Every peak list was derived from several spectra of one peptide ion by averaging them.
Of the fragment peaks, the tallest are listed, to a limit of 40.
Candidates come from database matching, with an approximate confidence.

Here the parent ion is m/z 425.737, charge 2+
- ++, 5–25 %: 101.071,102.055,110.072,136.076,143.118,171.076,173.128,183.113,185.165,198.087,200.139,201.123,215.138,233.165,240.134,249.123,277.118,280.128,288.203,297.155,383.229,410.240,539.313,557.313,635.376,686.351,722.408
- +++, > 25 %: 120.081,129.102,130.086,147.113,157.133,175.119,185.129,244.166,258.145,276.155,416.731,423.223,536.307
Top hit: QSVIFEK - secure
Monoisotopic mass: 849.4596 Da
Matched intensity: 59%
Organism: Escherichia coli
Stretches of unproven order: none
Interpreted peaks:
147.11  y_1
276.16  y_2
423.22  y_3
536.31  y_4
635.38  y_5
722.41  y_6
129.10  y_1-H2O
130.09  y_1-NH3
258.15  y_2-H2O
198.09  b_2-H2O
297.16  b_3-H2O
410.24  b_4-H2O
557.31  b_5-H2O
686.35  b_6-H2O
101.07  a_1
416.73  precursor-H2O++
249.12  int FE-CO
277.12  int FE
102.06  E immonium
120.08  F immonium

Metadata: Sample: Escherichia coli. Ion dissociation was performed by HCD.